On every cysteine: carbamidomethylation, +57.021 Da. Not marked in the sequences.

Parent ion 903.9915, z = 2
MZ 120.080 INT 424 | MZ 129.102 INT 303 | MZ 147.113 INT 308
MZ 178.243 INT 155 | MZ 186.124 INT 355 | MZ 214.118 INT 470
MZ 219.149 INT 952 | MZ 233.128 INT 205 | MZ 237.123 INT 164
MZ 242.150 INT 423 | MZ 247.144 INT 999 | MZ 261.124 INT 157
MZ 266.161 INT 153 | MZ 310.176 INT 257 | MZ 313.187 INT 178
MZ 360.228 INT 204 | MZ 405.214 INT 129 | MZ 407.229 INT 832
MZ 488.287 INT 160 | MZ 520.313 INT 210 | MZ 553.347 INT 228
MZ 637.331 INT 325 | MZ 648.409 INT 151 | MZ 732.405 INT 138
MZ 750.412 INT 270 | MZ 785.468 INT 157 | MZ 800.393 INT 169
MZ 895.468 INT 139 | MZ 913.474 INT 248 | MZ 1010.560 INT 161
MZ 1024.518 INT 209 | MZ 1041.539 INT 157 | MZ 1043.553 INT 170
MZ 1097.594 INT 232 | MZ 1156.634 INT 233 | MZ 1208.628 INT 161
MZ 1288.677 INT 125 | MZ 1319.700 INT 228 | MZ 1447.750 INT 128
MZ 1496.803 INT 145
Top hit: FVIQYLEEHKLPYK (confidence 0.99)
Calculated mass: 1805.9716 Da
Share of listed intensity explained: 63%
Bond coverage: 11 of 13
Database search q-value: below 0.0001
Residues the ladder does not order: F1-V2
Annotated peaks: y1 at 147.113 | y2 at 310.176 | y3 at 407.229 | y4 at 520.313 | y5 at 648.409 | y6 at 785.468 | y8 at 1043.553 | y9 at 1156.634 | y10 at 1319.700 | y11 at 1447.750 | b2 at 247.144 | b3 at 360.228 | b4 at 488.287 | y1-H2O at 129.102 | a2 at 219.149 | PY-CO internal at 233.128 | IQ internal at 242.150 | PY internal at 261.124 | HK internal at 266.161 | IQY internal at 405.214 | immonium F at 120.080

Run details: The specimen is from Prevotella intermedia ATCC 25611 = DSM 20706. Sample conditions: strain: ATCC 25611; medium: brain-heart infusion and tryptic soy broth with hemin, vitamin K and cysteine; time: 24 h growth. The sample was digested using trypsin. Note that the instrument was Orbitrap Fusion Lumos.